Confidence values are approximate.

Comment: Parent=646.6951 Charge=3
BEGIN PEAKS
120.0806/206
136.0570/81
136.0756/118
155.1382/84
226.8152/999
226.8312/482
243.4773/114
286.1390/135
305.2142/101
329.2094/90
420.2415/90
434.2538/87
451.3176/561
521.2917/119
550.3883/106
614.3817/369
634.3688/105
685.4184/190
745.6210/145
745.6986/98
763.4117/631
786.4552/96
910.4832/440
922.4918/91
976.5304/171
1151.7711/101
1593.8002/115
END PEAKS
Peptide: (tmtpro)-ESLEFLETAYK(tmtpro)
Reliability: 0.99
Mods: a TMTpro tag on the N-terminus and a TMTpro tag on K11 | Formula: C77[13C]14H142N14[15N]4O27 | Monoisotopic mass: 1937.0643 Da | Precursor error: -0.4 ppm | Cleavages seen: 9 of 10 | Taxon: Bdellovibrio bacteriovorus | Precursor neutral mass: 1937.063 Da
Ion assignments:
BEGIN PEAKS
120.0806/206 (imm(F))
136.0570/81 (?)
136.0756/118 (imm(Y))
155.1382/84 (?)
226.8152/999 (?)
226.8312/482 (?)
243.4773/114 (?)
286.1390/135 (?)
305.2142/101 (cleaved tag)
329.2094/90 (?)
420.2415/90 (?)
434.2538/87 (b1)
451.3176/561 (y1)
521.2917/119 (b2)
550.3883/106 (?)
614.3817/369 (y2)
634.3688/105 (b3)
685.4184/190 (y3)
745.6210/145 (?)
745.6986/98 (?)
763.4117/631 (b4)
786.4552/96 (y4)
910.4832/440 (b5)
922.4918/91 (?)
976.5304/171 (?)
1151.7711/101 (?)
1593.8002/115 (?)
END PEAKS

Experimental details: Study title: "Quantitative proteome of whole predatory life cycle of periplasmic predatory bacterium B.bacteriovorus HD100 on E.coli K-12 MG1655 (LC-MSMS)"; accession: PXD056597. This one is from Bdellovibrio bacteriovorus HD100. Sample conditions: strain: HD100 and K-12 MG1655; material: cell pellet; genotype: wild type; medium: Ca/HEPES buffer. Protease used: trypsin. Instrument = Orbitrap Fusion Lumos.